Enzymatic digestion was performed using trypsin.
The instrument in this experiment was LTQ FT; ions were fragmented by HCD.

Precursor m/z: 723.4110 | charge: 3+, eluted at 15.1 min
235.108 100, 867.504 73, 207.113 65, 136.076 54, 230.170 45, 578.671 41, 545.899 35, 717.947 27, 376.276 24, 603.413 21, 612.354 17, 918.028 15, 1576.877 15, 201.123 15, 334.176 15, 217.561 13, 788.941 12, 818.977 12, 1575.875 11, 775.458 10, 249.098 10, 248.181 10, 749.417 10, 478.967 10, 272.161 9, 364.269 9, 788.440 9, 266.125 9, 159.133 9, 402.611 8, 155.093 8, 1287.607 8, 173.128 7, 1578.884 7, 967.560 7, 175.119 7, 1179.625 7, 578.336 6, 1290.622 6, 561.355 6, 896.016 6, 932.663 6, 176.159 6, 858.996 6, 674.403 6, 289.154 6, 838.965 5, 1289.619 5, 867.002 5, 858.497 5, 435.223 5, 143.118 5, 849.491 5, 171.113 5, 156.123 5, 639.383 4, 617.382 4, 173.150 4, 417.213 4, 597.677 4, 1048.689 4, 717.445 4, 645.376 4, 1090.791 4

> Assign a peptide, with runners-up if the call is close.
YAVTPSDNDDK(+229.16)K(+229.16)K(+229.16), 0.99

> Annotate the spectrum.
b2 = 235.108, y9++ = 867.504, a2 = 207.113, imm Y = 136.076, whole tag = 230.170, y3++ = 545.899, y6++ = 717.947, y1 = 376.276, y4++ = 603.413, y10+++ = 612.354, y10++ = 918.028, internal VT = 201.123, b3 = 334.176, y8++ = 818.977, y7++ = 775.458, internal AVT = 272.161, internal VT-CO = 173.128, y11++ = 967.560, y9-NH3++ = 858.996, y9-H2O++ = 858.497, b4 = 435.223, internal AV-CO = 143.118, internal AV = 171.113, b4-H2O = 417.213, y11+++ = 645.376, y3 = 1090.791